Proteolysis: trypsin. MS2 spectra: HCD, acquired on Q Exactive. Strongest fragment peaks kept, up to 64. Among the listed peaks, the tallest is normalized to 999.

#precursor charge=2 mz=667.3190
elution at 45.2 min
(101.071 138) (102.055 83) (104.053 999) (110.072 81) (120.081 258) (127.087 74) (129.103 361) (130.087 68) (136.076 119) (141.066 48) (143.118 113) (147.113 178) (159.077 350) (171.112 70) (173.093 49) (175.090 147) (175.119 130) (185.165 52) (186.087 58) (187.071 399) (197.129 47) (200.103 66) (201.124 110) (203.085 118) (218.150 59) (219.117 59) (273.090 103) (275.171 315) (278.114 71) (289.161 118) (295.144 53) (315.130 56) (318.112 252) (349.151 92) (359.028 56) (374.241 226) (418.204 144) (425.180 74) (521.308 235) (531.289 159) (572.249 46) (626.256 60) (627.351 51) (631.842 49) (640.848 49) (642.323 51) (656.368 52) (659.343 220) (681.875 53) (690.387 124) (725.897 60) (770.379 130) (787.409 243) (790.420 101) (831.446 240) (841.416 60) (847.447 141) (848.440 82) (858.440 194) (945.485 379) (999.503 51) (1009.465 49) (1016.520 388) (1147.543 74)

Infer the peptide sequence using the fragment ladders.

Precursor at m/z 667.3190 and 2+, hence neutral mass 1332.623 Da.

y-ion series, C-terminus onward, starting at 19.018 (water plus a proton):
y1 147.113: +128.095 = K
y2 218.150: +71.037 = A
y3 275.171: +57.021 = G
y4 374.241: +99.070 = V
y5 521.308: +147.067 = F
y7 831.446: +310.138 = tentatively F + Y, order unknown
y8 945.485: +114.039 = N
y9 1016.520: +71.035 = A
MH+ minus the last y ion: 317.11 = tentatively M + W, order unknown

b series, read from the N-terminus, beginning at a proton (1.007):
b? 187.071: +186.064 = tentatively W, or A + D, or E + G, order unknown
b? 318.112: +131.041 = M

These steps get as far as <gap 186.064>MAN<gap 310.138>FVGAK, leaving the gaps open.

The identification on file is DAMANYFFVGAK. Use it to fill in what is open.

- DA: calculated 186.064, observed 186.064
- YF: calculated 310.132, observed 310.138
Peptide mass: 1332.617 Da (calculated).

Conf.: 99%
Explained peaks:
104.053 → M immonium
187.071 → b2
1016.520 → y9
945.485 → y8
129.103 → y1-H2O
159.077 → a2
275.171 → y3
120.081 → F immonium
318.112 → b3
831.446 → y7
521.308 → y5
374.241 → y4
147.113 → y1
175.090 → internal AM-CO
136.076 → Y immonium
203.085 → internal AM
201.124 → y2-NH3
349.151 → internal ANY
425.180 → internal NYF
278.114 → internal NY
130.087 → y1-NH3
218.150 → y2
186.087 → internal AN
295.144 → internal FF
999.503 → y9-NH3
572.249 → internal NYFF